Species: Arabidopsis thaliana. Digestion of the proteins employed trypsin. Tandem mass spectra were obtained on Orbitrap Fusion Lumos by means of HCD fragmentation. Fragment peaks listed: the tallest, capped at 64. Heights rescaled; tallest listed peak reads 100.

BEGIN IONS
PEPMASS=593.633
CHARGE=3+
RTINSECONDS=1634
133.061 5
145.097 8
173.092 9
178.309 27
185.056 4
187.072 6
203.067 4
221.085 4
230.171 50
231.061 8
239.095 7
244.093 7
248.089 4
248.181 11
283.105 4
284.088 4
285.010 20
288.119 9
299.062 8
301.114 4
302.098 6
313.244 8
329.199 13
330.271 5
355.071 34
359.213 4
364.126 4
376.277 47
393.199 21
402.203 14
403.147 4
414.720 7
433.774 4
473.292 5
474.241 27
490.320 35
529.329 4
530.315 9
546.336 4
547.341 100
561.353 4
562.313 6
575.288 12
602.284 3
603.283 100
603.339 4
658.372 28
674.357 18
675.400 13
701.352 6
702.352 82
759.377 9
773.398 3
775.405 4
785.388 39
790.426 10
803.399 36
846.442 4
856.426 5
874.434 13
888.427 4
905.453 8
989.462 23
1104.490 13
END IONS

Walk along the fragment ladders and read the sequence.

The neutral mass calculated from the precursor m/z 593.633 and charge 3+ is 1777.877 Da.

y ladder, starting at 19.018 for water plus a proton, read from the C-terminus:
y1 376.277: +357.259 = K(+229.16)
y2 490.320: +114.043 = N
y3 547.341: +57.021 = G
y4 675.400: +128.059 = Q
y5 790.426: +115.026 = D
y6 905.453: +115.027 = D
The whole peptide (MH+) lies 873.43 above the last y ion, matching a stretch that the mass alone does not identify

b series, N-terminal end first, starting from the mass of a proton (1.007):
b1 359.213: +358.206 = E with the terminal +229.16
b2 474.241: +115.028 = D
b3 603.283: +129.042 = E
b4 702.352: +99.069 = V
b5 803.399: +101.047 = T
b6 874.434: +71.035 = A
b7 989.462: +115.028 = D
b8 1104.490: +115.028 = D

Answer: the peptide is (tmt)-EDEVTADDQGNK(tmt), with calculated mass 1777.874 Da.

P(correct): 99%
Identified fragments: y1 (376.277) | y2 (490.320) | y3 (547.341) | y4 (675.400) | y5 (790.426) | y6 (905.453) | b1 (359.213) | b2 (474.241) | b3 (603.283) | b4 (702.352) | b5 (803.399) | b6 (874.434) | b7 (989.462) | b8 (1104.490) | y2-NH3 (473.292) | y3-H2O (529.329) | y3-NH3 (530.315) | y4-NH3 (658.372) | y5-NH3 (773.398) | y6-NH3 (888.427) | b5-H2O (785.388) | b6-H2O (856.426) | a3 (575.288) | a4 (674.357) | a5 (775.405) | a6 (846.442) | internal TA-CO (145.097) | internal TA (173.092) | internal AD (187.072) | internal DD-CO (203.067) | internal DD (231.061) | internal DQ (244.093) | internal TAD (288.119) | internal DQG (301.114) | internal ADD (302.098) | internal TADD (403.147) | intact tag (230.171)